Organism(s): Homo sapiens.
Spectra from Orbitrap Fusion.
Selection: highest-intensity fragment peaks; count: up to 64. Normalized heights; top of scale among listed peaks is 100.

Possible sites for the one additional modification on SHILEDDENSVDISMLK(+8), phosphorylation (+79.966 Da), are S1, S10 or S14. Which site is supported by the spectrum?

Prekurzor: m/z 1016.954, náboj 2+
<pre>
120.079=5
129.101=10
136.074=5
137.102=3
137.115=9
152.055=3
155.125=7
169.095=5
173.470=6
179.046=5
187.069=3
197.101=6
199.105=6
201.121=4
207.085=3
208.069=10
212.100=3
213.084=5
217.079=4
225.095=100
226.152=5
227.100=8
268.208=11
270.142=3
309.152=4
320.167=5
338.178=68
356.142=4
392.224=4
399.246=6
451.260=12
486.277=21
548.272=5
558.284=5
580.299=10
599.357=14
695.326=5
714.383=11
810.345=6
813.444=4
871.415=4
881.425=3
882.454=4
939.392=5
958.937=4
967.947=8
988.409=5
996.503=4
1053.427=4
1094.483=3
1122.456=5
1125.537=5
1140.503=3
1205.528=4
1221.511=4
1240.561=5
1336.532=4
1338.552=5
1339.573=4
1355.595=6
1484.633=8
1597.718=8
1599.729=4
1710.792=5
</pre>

Modified at S10: SHILEDDENS(ph)VDISMLK(+8). The assignment to S10 agrees with y4 at 486.277, y5 at 599.357 and y6 at 714.383, while the assignment to S14 does not. The evidence from b2 at 225.095, b3 at 338.178 and b4 at 451.260 fits S10 and not S1.

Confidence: very strong, 99%
Ions assigned:
- y1, 155.13
- y2, 268.21
- y3, 399.25
- y4, 486.28
- y5, 599.36
- y6, 714.38
- y7, 813.44
- y9, 1094.48
- y11, 1338.55
- b2, 225.10
- b3, 338.18
- b4, 451.26
- b5, 580.30
- b6, 695.33
- b7, 810.35
- b8, 939.39
- b9, 1053.43
- y1-H2O, 137.12
- y9-H3PO4, 996.50
- y10-H2O, 1205.53
- y12-H3PO4, 1355.60
- y13-H3PO4, 1484.63
- y14-H3PO4, 1597.72
- y15-H3PO4, 1710.79
- b2-H2O, 207.09
- b3-H2O, 320.17
- b10-H3PO4, 1122.46
- b11-H3PO4, 1221.51
- b12-H3PO4, 1336.53
- a2, 197.10
- precursor-H3PO4 2+, 967.95
- internal-IS, 201.12
- y11 iso1, 1339.57